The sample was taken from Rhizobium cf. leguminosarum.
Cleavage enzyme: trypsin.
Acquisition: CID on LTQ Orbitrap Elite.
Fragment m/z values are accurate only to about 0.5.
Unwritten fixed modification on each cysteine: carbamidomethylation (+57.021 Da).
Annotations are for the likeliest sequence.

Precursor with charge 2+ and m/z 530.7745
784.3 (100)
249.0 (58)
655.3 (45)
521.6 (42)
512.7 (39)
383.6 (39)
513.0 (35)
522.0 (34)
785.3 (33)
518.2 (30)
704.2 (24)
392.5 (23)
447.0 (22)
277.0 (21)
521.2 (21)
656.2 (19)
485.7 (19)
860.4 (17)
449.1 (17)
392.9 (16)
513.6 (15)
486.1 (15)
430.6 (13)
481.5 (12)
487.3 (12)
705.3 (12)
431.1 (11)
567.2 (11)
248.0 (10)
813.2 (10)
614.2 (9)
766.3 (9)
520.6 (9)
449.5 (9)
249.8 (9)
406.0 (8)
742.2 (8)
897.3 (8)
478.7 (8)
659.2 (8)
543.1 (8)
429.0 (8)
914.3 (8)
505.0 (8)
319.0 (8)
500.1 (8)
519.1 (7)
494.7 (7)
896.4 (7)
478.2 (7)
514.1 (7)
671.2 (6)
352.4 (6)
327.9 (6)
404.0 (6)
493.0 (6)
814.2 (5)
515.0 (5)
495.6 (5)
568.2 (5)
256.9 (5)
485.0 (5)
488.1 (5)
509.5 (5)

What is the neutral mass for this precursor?
Applying (m/z − 1.00728) × 2 yields 1059.534 Da.

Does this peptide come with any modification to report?
No, there is none to report.

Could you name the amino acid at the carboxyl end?
Lysine (K).

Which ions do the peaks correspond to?
248.0: y2, 319.0: y3, 447.0: y5, 518.2: y6, 655.3: y7, 784.3: y8, 897.3: y9, 277.0: b2, 406.0: b3, 543.1: b4, 614.2: b5, 671.2: b6, 742.2: b7, 813.2: b8, 914.3: b9, 429.0: y5-18, 500.1: y6-18, 766.3: y8-18, 896.4: b9-18, 249.0: a2, 521.6: precursor-18^2, 519.1: y6 iso1, 656.2: y7 iso1, 785.3: y8 iso1, 814.2: b8 iso1

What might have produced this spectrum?
YIEHAGAATK [0.99]

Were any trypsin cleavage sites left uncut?
No missed sites.

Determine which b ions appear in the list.
b2, b3, b4, b5, b6, b7, b8 and b9.